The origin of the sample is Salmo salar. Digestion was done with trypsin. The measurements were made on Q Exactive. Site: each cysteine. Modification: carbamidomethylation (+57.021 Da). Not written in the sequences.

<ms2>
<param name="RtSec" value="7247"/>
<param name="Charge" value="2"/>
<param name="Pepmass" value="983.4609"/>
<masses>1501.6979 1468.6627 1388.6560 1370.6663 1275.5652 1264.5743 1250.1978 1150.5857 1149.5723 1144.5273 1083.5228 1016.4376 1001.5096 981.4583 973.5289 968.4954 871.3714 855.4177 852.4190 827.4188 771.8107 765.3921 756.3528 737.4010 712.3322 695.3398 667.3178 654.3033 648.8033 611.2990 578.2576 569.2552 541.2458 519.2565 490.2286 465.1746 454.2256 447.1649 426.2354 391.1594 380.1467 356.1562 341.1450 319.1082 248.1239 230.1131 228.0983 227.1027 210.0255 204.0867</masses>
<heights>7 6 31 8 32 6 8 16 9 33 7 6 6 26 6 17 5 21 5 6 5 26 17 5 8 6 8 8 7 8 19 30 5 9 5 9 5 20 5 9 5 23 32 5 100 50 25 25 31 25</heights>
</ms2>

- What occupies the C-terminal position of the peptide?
  Glutamine, written Q.

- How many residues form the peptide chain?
  16 residues.

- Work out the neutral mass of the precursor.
  1964.907 Da, from (m/z − 1.00728) × 2.

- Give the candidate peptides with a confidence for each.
  KFQDFVSEYMLIGCTQ
Certainty: 99%

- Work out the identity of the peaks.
  248.1239 = y2 | 465.1746 = y4 | 578.2576 = y5 | 519.2565 = b4 | 765.3921 = b6 | 852.4190 = b7 | 981.4583 = b8 | 1144.5273 = b9 | 1275.5652 = b10 | 1388.6560 = b11 | 230.1131 = y2-H2O | 447.1649 = y4-H2O | 737.4010 = a6 | 319.1082 = int(GCT) | 380.1467 = int(SEY) | 391.1594 = int(FQD) | 490.2286 = int(QDFV)

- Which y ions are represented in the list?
  y2, y4 and y5.

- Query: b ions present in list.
  b4, b6, b7, b8, b9, b10 and b11.